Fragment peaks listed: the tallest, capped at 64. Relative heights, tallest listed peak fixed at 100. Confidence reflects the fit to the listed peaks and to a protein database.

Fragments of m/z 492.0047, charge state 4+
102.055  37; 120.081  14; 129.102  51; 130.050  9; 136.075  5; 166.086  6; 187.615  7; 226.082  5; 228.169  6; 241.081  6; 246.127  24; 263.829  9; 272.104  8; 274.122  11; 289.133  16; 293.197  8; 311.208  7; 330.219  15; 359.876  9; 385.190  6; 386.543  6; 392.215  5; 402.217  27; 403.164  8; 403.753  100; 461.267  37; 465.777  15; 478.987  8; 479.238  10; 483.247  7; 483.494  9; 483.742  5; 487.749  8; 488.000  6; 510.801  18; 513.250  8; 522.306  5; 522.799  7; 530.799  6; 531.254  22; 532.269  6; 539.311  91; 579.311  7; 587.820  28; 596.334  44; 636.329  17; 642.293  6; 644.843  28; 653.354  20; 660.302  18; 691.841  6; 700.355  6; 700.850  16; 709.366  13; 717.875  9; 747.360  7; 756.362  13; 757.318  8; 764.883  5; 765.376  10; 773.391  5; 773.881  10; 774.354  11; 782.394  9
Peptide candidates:
* KC[Carbamidomethyl]IEENNGVDKRISRF (prob. 0.60)
* KC[Carbamidomethyl]LEENNGVDKRVTRF (prob. 0.30)
Precursor neutral mass: 1963.990 Da
Peak annotations for the leading candidate:
102.055  37 imm(E); 120.081  14 imm(F); 129.102  51 ?; 130.050  9 ?; 136.075  5 ?; 166.086  6 y1; 187.615  7 ?; 226.082  5 ?; 228.169  6 ?; 241.081  6 ?; 246.127  24 internal-C[Carbamidomethyl]I-CO; 263.829  9 ?; 272.104  8 b2-NH3; 274.122  11 internal-C[Carbamidomethyl]I; 289.133  16 b2; 293.197  8 ?; 311.208  7 ?; 330.219  15 ?; 359.876  9 y9 3+; 385.190  6 b3-NH3; 386.543  6 ?; 392.215  5 ?; 402.217  27 b3; 403.164  8 internal-C[Carbamidomethyl]IE; 403.753  100 y6 2+; 461.267  37 y7 2+; 465.777  15 ?; 478.987  8 ?; 479.238  10 ?; 483.247  7 ?; 483.494  9 ?; 483.742  5 ?; 487.749  8 parent-NH3 4+; 488.000  6 parent-NH3 4+ iso1; 510.801  18 y8 2+; 513.250  8 b4-H2O; 522.306  5 y4; 522.799  7 ?; 530.799  6 y9-NH3 2+; 531.254  22 b4; 532.269  6 ?; 539.311  91 y9 2+; 579.311  7 ?; 587.820  28 y10-NH3 2+; 596.334  44 y10 2+; 636.329  17 ?; 642.293  6 b5-H2O; 644.843  28 y11-NH3 2+; 653.354  20 y11 2+; 660.302  18 b5; 691.841  6 ?; 700.355  6 ?; 700.850  16 ?; 709.366  13 y12-NH3 2+; 717.875  9 y12 2+; 747.360  7 ?; 756.362  13 ?; 757.318  8 b6-NH3; 764.883  5 ?; 765.376  10 ?; 773.391  5 y13-H2O 2+; 773.881  10 y13-NH3 2+; 774.354  11 ?; 782.394  9 y13 2+

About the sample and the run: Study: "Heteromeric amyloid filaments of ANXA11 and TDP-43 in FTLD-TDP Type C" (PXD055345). The biological source of the sample is Homo sapiens. Sample details: material: prefrontal cortex, sarkosyl-insoluble filament extract; clinical group: FTLD-TDP type C; extract: sarkosyl-insoluble, chymotrypsin digest; fraction: 3. The enzyme used for digestion was chymotrypsin. Precursors were fragmented using HCD; instrument: Q Exactive Plus.